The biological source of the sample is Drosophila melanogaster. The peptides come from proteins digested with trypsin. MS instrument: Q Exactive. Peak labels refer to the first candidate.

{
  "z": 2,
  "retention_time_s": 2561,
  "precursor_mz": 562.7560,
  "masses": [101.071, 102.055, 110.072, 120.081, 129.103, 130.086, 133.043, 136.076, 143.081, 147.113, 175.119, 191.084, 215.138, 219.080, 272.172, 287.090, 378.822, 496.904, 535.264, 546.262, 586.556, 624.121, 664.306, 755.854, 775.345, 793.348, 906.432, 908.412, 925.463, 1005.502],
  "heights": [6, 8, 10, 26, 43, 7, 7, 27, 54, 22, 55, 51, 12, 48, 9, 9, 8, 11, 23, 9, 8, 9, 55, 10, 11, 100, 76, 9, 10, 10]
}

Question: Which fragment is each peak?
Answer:
175.119	y1
535.264	y4
664.306	y5
793.348	y6
906.432	y7
219.080	b2
775.345	y6-H2O
191.084	a2
102.055	immonium E
133.043	immonium C(cam)

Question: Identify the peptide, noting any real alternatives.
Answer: SMIEETC(+57.02)VR
Estimated confidence: very strong, 99%